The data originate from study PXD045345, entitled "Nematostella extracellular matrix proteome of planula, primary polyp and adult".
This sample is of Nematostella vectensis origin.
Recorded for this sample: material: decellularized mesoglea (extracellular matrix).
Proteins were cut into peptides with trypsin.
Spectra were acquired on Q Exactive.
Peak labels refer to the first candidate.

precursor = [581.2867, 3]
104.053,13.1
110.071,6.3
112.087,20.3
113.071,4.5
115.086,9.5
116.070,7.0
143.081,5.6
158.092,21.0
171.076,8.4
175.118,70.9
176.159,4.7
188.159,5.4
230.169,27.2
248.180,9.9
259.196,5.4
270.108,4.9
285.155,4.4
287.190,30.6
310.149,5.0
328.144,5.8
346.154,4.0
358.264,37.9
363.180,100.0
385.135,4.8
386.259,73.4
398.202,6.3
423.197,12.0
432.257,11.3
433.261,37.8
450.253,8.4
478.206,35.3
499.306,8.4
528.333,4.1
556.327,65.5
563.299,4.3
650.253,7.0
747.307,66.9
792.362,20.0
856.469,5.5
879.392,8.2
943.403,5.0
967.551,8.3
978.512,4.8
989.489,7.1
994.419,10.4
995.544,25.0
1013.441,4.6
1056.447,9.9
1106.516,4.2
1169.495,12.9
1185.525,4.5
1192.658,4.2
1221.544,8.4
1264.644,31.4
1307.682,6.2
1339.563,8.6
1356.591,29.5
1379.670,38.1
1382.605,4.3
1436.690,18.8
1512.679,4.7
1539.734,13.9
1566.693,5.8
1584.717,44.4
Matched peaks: 104.05 [Imm-M] | 112.09 [Imm-R-NH3] | 143.08 [internal P[+15.9949]G-CO] | 158.09 [y1-NH3] | 171.08 [internal P[+15.9949]G] | 175.12 [y1] | 230.17 [whole tag] | 259.20 [a1] | 270.11 [internal PGD] | 287.19 [b1] | 346.15 [y3-NH3] | 358.26 [a2] | 363.18 [y3] | 385.14 [internal PGDD] | 386.26 [b2] | 478.21 [y4] | 499.31 [b3] | 528.33 [a4] | 556.33 [b4] | 650.25 [y6] | 747.31 [y7] | 943.40 [y9-NH3] | 967.55 [a8] | 978.51 [b8-NH3] | 995.54 [b8] | 1056.45 [y10-NH3] | 1169.50 [y11-NH3] | 1264.64 [b11] | 1339.56 [y13-NH3] | 1356.59 [y13] | 1379.67 [b12] | 1436.69 [b13]
Putative peptide: [+229.1629]-GVP[+15.9949]GP[+15.9949]P[+15.9949]GRPGDDGMR [likely, 75%]
Measured neutral mass: 1740.838 Da